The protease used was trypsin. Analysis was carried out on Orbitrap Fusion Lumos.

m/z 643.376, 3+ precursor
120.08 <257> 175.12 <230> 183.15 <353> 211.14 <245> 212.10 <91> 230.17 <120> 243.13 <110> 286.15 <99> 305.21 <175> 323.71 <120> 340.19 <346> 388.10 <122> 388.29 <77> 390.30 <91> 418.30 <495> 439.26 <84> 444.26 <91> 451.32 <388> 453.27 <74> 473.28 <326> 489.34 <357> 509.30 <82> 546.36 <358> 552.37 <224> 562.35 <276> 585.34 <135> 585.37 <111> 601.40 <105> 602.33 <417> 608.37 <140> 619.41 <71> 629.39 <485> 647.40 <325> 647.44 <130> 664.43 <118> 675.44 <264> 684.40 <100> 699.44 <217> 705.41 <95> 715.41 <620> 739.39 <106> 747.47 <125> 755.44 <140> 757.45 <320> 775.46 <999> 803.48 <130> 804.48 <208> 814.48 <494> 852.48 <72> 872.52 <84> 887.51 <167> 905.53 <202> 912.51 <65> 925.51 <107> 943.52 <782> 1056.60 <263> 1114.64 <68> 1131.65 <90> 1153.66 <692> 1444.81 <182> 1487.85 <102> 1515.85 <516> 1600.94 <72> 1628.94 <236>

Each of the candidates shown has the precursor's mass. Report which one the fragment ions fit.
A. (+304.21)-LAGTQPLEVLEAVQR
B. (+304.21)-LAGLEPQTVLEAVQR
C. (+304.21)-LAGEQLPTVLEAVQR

A. The b and y ions that match come to 15 for A, 9 for B and 9 for C.

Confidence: confident
Explained peaks:
175.12: y1
183.15: int(PL-CO)
211.14: int(PL)
243.13: int(LE)
286.15: y2-NH3
305.21: whole tag
340.19: int(PLE)
390.30: a1
418.30: b1
439.26: int(PLEV)
473.28: y4
489.34: b2
546.36: b3
602.33: y5
619.41: a4
629.39: b4-H2O
647.40: b4
715.41: y6
747.47: a5
757.45: b5-H2O
775.46: b5
814.48: y7
872.52: b6
925.51: y8-H2O
943.52: y8
1056.60: y9
1114.64: b8
1153.66: y10